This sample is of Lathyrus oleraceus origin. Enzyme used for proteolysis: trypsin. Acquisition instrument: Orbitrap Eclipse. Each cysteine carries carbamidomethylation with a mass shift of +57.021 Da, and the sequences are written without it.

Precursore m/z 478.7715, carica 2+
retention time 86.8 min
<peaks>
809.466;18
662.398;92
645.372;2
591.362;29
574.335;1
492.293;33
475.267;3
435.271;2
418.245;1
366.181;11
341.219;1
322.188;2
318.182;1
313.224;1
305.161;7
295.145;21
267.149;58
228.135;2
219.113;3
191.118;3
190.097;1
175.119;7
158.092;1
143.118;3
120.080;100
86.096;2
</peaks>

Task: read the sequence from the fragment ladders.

Given a precursor m/z of 478.7715 and a charge of 2+, the neutral mass equals 955.528 Da.

The y-ion series, read from the C-terminus, with a start of 19.018 (water plus a proton):
y1 175.119: +156.101 = R
y2 322.188: +147.069 = F
y3 435.271: +113.083 = L/I
y4 492.293: +57.022 = G
y5 591.362: +99.069 = V
y6 662.398: +71.036 = A
y7 809.466: +147.068 = F
Final y -> MH+: 147.07 = F

Starting from a proton (1.007), the b series reads from the N-terminus:
b2 295.145: +294.138 = perhaps F + F
b3 366.181: +71.036 = A

The matched sequence, FFAVGLFR, has a theoretical mass of 955.528 Da. The steps do not tell L from I, so the letters chosen there are not shown by the ladders.

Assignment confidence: high, 99%
Labelled peaks:
  86.096 imm(L/I)
  120.080 imm(F)
  158.092 y1-17
  175.119 y1
  191.118 internal-FA-28
  219.113 internal-FA
  228.135 internal-AVG
  267.149 a2
  295.145 b2
  305.161 y2-17
  318.182 internal-FAV
  322.188 y2
  341.219 internal-AVGL
  366.181 b3
  418.245 y3-17
  435.271 y3
  475.267 y4-17
  492.293 y4
  574.335 y5-17
  591.362 y5
  645.372 y6-17
  662.398 y6
  809.466 y7